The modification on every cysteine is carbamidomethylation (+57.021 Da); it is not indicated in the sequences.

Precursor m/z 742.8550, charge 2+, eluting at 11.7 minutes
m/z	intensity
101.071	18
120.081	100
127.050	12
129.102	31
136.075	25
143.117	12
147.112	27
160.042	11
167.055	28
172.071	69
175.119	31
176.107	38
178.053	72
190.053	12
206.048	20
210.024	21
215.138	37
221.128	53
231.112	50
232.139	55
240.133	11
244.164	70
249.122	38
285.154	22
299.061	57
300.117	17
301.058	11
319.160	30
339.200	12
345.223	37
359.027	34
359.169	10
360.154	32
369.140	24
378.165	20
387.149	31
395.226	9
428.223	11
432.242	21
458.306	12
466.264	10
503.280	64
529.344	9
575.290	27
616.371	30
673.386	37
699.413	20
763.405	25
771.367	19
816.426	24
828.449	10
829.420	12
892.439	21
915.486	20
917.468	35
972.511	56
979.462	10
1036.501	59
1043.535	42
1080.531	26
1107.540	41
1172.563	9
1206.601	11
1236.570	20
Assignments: y1 +R = 175.119, y2 +G = 232.139, y3 +L = 345.223, y4 +L = 458.306, y5 +A = 529.344, y6 +S = 616.371, y7 +M[Oxidation] = 763.405, y8 +E = 892.439, y10 +GS = 1036.501, y11 +A = 1107.540, y12 +Q[Deamidated] = 1236.570, b2 +FT = 249.122, b3 +Q[Deamidated] = 378.165, y7-CH4SO = 699.413, y8-CH4SO = 828.449, y9-CH4SO = 915.486, y10-CH4SO = 972.511, y11-CH4SO = 1043.535, b2-H2O = 231.112, b3-H2O = 360.154, a2 = 221.128, imm(F) = 120.081
First choice: FTQ[Deamidated]AGSEM[Oxidation]SALLGR
Posterior probability: 0.99
Modified residues: deamidation on Q3 and oxidation on M8
Molecular formula: C62H101N17O23S
Calculated mass: 1483.6977 Da
Precursor mass error: -1.5 ppm
Bond coverage: 11 of 13
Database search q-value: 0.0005
Protein match: ATP synthase F(1) complex catalytic subunit beta, mitochondrial (atp5f1b, Q55CS9)
Taxon: Dictyostelium discoideum
Residues the ladder does not order: F1-T2, G5-S6

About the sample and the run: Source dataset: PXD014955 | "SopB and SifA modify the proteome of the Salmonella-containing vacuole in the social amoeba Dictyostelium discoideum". Species listed for the study: Dictyostelium discoideum and Salmonella enterica subsp. enterica serovar Typhimurium str. 14028S. Experimental condition: fraction: gel slice 4. Peptides were generated by digestion with trypsin. Setup: Q Exactive, HCD.